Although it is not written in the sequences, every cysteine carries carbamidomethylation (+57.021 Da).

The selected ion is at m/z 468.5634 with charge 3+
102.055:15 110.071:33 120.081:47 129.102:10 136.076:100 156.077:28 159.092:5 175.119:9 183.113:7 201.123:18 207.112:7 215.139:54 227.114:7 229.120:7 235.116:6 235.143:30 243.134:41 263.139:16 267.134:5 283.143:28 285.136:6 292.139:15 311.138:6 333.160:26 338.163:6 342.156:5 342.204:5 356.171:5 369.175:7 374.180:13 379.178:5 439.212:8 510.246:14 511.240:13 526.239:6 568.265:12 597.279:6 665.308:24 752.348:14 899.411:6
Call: LEVYFSPGHFAH (99%)
Precursor mass error: +1.0 ppm
Intensity explained: 88%
Measured neutral mass: 1402.668 Da
Matched peaks: 102.055 imm. E; 110.071 imm. H; 120.081 imm. F; 136.076 imm. Y; 156.077 y1; 201.123 internal EV-28; 215.139 a2; 227.114 y2; 229.120 internal EV; 235.143 internal VY-28; 243.134 b2; 263.139 internal VY; 283.143 internal YF-28; 285.136 internal HF; 292.139 internal PGH; 311.138 internal YF; 333.160 y6^2+; 342.156 internal GHF; 342.204 b3; 356.171 y3-18; 374.180 y3; 439.212 internal PGHF; 510.246 internal PGHFA; 511.240 y4; 568.265 y5; 665.308 y6; 752.348 y7; 899.411 y8

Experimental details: Enzyme: trypsin. Acquisition: HCD on Orbitrap Exploris 240.